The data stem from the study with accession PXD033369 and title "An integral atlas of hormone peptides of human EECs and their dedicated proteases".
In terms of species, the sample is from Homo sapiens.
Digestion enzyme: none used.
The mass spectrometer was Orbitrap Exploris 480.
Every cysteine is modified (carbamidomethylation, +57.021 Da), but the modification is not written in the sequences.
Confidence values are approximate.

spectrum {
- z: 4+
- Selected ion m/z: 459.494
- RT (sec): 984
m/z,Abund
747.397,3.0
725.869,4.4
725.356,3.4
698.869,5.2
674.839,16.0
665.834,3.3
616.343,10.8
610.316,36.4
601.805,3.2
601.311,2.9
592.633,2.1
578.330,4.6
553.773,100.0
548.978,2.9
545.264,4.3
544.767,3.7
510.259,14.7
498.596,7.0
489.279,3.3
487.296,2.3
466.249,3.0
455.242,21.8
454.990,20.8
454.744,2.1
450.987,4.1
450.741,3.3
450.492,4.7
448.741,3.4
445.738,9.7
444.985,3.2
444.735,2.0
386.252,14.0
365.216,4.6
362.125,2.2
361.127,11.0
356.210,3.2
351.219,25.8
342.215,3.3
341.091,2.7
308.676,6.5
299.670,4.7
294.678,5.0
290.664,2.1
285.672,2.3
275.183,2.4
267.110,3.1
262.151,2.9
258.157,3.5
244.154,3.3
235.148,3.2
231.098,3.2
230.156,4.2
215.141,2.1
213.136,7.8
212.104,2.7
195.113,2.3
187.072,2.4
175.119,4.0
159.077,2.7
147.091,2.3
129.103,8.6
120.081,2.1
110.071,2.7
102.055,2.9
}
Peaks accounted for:
ion	m/z
y1 +R	175.119
y2 +S	262.151
y4 +NI	489.279
y7++ +MNR	445.738
y8++ +E	510.259
y9++ +S	553.773
y10++ +I	610.316
y11++ +E	674.839
y12++ +T	725.356
b2 +RT	258.157
b3 +K	386.252
b4 +T	487.296
b4++	244.154
b5 +E	616.343
b5++	308.676
b6++ +I	365.216
y9-H2O++	544.767
y9-NH3++	545.264
y10-H2O++	601.311
y10-NH3++	601.805
y11-H2O++	665.834
b4-H2O++	235.148
b5-H2O++	299.670
b6-H2O++	356.210
precursor-H2O++++	454.990
precursor-NH3++++	455.242
int TE	231.098
imm(E)	102.055
Call: RTKTEISEMNRNISR
Match probability: 99%
Elemental formula: C73H131N27O26S
Calculated monoisotopic mass: 1833.9479 Da
Intensity explained: 67%
Bond coverage: 10 of 14
From protein: Keratin, type II cytoskeletal 8 (KRT8, P05787)
Organism: Homo sapiens